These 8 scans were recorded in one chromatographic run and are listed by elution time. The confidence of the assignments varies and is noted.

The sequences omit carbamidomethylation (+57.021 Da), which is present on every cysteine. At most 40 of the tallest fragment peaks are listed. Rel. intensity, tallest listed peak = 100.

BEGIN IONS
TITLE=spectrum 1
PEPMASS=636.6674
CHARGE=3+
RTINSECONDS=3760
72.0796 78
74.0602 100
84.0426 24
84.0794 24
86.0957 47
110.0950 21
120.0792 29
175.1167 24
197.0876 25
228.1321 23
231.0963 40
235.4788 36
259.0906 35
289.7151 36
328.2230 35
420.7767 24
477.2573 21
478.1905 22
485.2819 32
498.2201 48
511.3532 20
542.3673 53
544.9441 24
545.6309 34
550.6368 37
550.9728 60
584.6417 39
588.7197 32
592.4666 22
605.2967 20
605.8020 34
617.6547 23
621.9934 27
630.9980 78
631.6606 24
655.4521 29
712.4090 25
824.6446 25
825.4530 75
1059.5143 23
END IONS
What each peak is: {"74.0602": "y1(2+) +K", "542.3673": "y5", "655.4521": "y6 +L", "328.2230": "y6(2+)", "485.2819": "y9(2+) +QAD", "712.4090": "y13(2+)", "825.4530": "y15(2+) +PE", "550.6368": "y15(3+)", "259.0906": "b2 +(fo)-ET", "231.0963": "a2", "630.9980": "prec-17(3+)", "72.0796": "imm(V)", "84.0794": "imm(K-17)", "86.0957": "imm(L/I)", "120.0792": "imm(F)", "550.9728": "y15(3+) 13C"}
Putative peptide: (fo)-ETPEAHVFQADLPGLKK, probability 0.30

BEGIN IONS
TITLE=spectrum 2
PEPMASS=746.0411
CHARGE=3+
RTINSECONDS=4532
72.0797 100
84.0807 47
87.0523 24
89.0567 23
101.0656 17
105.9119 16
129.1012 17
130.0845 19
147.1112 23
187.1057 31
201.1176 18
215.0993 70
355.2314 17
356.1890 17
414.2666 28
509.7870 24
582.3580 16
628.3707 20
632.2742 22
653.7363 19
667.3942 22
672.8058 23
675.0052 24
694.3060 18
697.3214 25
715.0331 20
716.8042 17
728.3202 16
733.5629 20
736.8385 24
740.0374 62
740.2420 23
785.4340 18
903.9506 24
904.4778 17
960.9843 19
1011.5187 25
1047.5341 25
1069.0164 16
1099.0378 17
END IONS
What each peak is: {"147.1112": "y1 +K", "414.2666": "y4 +PGL", "582.3580": "y6 +PA", "903.9506": "y17(2+)", "960.9843": "y18(2+) +N", "1011.5187": "y19(2+) +T", "1069.0164": "y20(2+) +D", "215.0993": "b2 +VD", "129.1012": "y1-18", "130.0845": "y1-17", "187.1057": "a2", "740.0374": "prec-18(3+)", "72.0797": "imm(V)", "84.0807": "imm(K-17)"}
Putative peptide: VDTNSNLLTTITVDEPAPGLK with a calcium ion in place of two protons (+37.947 Da); the site is not settled, probability 0.40

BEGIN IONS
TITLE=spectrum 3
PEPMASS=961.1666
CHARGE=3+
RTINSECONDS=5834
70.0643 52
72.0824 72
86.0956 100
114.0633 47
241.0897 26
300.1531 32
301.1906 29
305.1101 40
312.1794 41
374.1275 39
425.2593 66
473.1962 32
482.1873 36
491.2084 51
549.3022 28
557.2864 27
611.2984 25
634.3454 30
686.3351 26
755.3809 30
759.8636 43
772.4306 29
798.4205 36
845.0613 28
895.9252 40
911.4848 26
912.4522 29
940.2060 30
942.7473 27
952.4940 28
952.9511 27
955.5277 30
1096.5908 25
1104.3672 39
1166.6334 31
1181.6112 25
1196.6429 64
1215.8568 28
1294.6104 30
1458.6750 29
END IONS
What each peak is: {"312.1794": "y2 +HR", "425.2593": "y3 +L", "798.4205": "y6 +ELM", "1096.5908": "y9 +GQI", "305.1101": "b2 +(fo)-EF", "491.2084": "b4 +SV", "686.3351": "b13(2+)", "374.1275": "b3-18", "473.1962": "b4-18", "70.0643": "imm(P)", "72.0824": "imm(V)", "86.0956": "imm(L/I)"}
Putative peptide: (fo)-EFSVLVDRPVGGSSIVDGQIELMLHR, probability 0.40

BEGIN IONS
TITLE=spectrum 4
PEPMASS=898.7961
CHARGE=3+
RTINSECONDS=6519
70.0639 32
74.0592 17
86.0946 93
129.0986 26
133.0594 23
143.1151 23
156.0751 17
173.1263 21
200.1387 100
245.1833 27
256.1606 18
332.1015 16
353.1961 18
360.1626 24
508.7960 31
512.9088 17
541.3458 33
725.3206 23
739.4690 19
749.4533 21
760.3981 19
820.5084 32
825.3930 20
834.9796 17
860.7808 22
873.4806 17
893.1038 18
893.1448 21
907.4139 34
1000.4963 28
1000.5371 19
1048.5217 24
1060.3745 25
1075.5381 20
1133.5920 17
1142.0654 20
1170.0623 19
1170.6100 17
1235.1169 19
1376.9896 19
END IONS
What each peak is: {"1133.5920": "y10", "860.7808": "y23(3+)", "541.3458": "y5-18", "200.1387": "a2", "893.1038": "prec-17(3+)", "74.0592": "imm(T)", "86.0946": "imm(L/I)"}
Putative peptide: NLQDIIAILGMDELSEDDKLTVAR plus a sodium ion in place of a proton (+21.982 Da), site not determined, probability 0.40

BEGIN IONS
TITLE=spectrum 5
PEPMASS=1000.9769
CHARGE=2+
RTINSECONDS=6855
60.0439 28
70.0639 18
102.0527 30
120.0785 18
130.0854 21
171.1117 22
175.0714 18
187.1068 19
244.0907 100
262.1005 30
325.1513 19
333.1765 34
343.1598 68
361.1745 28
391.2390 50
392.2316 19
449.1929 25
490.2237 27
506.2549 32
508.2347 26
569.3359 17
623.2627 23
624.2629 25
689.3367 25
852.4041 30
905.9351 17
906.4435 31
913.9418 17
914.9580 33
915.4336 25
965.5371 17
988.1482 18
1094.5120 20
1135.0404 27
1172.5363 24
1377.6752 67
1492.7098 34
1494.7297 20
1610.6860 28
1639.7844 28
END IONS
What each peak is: {"391.2390": "y3 +PFK", "506.2549": "y4 +D", "906.4435": "y7 +DVW", "913.9418": "y15(2+)", "175.0714": "b2 +SS", "262.1005": "b3 +S", "361.1745": "b4 +V", "508.2347": "b5 +F", "623.2627": "b6 +D", "1610.6860": "b14", "130.0854": "y1-17", "244.0907": "b3-18", "343.1598": "b4-18", "490.2237": "b5-18", "60.0439": "a1", "333.1765": "a4", "187.1068": "internal SV", "70.0639": "imm(P)", "120.0785": "imm(F)"}
Putative peptide: SSSVFDPFS(fo)LDVWDPFK, probability 0.85
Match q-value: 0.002

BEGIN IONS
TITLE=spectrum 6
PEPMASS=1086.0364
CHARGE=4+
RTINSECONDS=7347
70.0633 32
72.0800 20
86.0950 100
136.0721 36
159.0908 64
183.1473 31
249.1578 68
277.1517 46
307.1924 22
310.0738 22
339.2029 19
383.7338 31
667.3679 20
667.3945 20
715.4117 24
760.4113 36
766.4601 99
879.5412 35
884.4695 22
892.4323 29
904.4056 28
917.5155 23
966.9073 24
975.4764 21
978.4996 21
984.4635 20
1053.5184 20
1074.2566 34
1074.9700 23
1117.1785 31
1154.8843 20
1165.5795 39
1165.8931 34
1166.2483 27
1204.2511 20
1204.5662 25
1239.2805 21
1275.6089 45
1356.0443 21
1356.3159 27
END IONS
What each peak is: {"766.4601": "y7", "383.7338": "y7(2+)", "879.5412": "y8 +I", "667.3679": "y12(2+)", "760.4113": "y13(2+) +W", "1165.5795": "y30(3+)", "277.1517": "b2 +LY", "715.4117": "b6-17", "966.9073": "b16-17(2+)", "249.1578": "a2", "339.2029": "internal PLQ", "70.0633": "imm(P)", "72.0800": "imm(V)", "86.0950": "imm(L/I)", "159.0908": "imm(W)"}
Putative peptide: LYIQTLDPADEDKFDFDILDTTTIWPEDLIPLQPVGR with a calcium ion in place of two protons (+37.947 Da) (unlocalised), probability 0.40

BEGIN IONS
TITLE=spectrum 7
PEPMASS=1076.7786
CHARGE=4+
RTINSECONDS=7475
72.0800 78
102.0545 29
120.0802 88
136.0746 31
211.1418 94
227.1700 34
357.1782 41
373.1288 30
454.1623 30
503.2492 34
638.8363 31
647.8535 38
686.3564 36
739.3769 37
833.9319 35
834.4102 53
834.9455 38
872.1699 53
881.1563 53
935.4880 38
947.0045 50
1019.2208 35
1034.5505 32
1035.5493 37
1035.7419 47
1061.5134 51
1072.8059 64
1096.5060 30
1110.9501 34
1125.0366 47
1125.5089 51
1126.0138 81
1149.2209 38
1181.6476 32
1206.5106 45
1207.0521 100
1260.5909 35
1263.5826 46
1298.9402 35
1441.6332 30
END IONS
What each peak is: {"1096.5060": "y20(2+)", "739.3769": "b7", "935.4880": "b9 +PV", "1034.5505": "b10 +V", "1181.6476": "b11 +F", "647.8535": "b12(2+) +L", "833.9319": "b15(2+) +ENE", "947.0045": "b17(2+) +LL", "357.1782": "internal LEN", "72.0800": "imm(V)", "102.0545": "imm(E)", "120.0802": "imm(F)", "136.0746": "imm(Y)", "1035.5493": "b10 13C"}
Putative peptide: AAIRDPDPVVFLENELLYGESFPVSAEALDSSFCLPIGK plus a potassium ion in place of a proton (+37.956 Da), site not determined, probability 0.40

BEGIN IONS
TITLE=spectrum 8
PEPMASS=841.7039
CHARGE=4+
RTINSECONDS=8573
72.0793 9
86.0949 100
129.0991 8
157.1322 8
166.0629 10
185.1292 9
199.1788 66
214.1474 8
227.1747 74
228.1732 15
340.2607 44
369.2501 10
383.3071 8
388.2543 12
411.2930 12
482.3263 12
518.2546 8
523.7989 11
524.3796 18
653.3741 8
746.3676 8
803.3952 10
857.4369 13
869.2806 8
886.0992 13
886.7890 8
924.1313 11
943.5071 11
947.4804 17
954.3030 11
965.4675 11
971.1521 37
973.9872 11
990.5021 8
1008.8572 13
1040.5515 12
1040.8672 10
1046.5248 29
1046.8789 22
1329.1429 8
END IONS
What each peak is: {"388.2543": "y4", "746.3676": "y13(2+)", "973.9872": "y17(2+)", "886.0992": "y24(3+)", "947.4804": "y26(3+) +AL", "971.1521": "y27(3+) +A", "1008.8572": "y28(3+) +L", "1046.5248": "y29(3+) +L", "227.1747": "b2 +IL", "340.2607": "b3 +L", "524.3796": "b5 +LA", "965.4675": "y17-17(2+)", "199.1788": "a2", "157.1322": "internal LA-28", "185.1292": "internal LA", "369.2501": "internal LLAA", "72.0793": "imm(V)", "86.0949": "imm(L/I)"}
Putative peptide: ILLLAALSEGTTVLDNLLDSEDIHYMLGALK and a sodium ion in place of a proton (+21.982 Da), position not fixed by the fragments, probability 0.40

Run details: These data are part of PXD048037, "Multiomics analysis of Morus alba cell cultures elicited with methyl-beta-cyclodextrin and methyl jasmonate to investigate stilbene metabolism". Sample organism: Morus alba. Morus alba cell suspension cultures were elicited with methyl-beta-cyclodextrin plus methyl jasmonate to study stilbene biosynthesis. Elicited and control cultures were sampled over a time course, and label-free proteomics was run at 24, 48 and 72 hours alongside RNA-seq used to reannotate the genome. The sample: material: suspension culture cells; extract: total protein, phenol extraction, tryptic digest; time: 72 h. Cleaved with trypsin. Fragment spectra were generated by CID and measured on 6550 iFunnel Q-TOF LC/MS.